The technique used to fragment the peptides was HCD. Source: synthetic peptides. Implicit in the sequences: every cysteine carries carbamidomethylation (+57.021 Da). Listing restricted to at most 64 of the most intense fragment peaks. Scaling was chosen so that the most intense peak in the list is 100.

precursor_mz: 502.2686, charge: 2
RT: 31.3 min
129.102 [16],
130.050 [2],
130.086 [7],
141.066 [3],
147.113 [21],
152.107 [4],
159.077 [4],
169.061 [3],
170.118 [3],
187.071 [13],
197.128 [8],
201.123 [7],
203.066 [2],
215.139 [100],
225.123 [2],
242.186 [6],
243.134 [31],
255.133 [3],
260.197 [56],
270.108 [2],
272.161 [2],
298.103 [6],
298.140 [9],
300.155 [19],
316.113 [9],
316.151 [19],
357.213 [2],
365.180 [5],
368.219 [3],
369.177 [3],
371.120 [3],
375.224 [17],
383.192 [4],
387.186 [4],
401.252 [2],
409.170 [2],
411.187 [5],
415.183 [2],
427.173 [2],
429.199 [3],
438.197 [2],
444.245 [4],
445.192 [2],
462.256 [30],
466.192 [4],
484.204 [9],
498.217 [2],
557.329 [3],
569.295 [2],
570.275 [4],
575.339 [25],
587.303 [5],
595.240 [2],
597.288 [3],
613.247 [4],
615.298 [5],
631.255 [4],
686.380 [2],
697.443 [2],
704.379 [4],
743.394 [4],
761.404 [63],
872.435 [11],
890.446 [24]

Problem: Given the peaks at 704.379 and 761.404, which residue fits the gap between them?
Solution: Observed difference: 57.025. Matching residue: glycine (G). Residue mass: 57.021.

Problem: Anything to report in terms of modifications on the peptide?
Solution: No reportable modification.

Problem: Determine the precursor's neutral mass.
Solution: The m/z less the proton mass (1.00728), all multiplied by 2, is 1002.523 Da.

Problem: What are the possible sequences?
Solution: LEGELSDLK, 99%

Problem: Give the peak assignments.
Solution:
- y1 +K, 147.11
- y2 +L, 260.20
- y3 +D, 375.22
- y4 +S, 462.26
- y5 +L, 575.34
- y6 +E, 704.38
- y7 +G, 761.40
- y8 +E, 890.45
- b2 +LE, 243.13
- b3 +G, 300.16
- b4 +E, 429.20
- y1-H2O, 129.10
- y1-NH3, 130.09
- y2-H2O, 242.19
- y3-H2O, 357.21
- y4-H2O, 444.25
- y5-H2O, 557.33
- y7-H2O, 743.39
- y8-H2O, 872.44
- b2-H2O, 225.12
- b4-H2O, 411.19
- a2, 215.14
- a3, 272.16
- int EG-CO, 159.08
- int EG-H2O, 169.06
- int EG, 187.07
- int LS, 201.12
- int SD, 203.07
- int EGE-H2O, 298.10
- int LSD-H2O, 298.14
- int EGE, 316.11
- int LSD, 316.15
- int GELS, 387.19
- int ELSD, 445.19

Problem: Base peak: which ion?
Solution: m/z: 215.139 | Ion: a2 | Description: the first 2 residues (LE), charge 1+, minus CO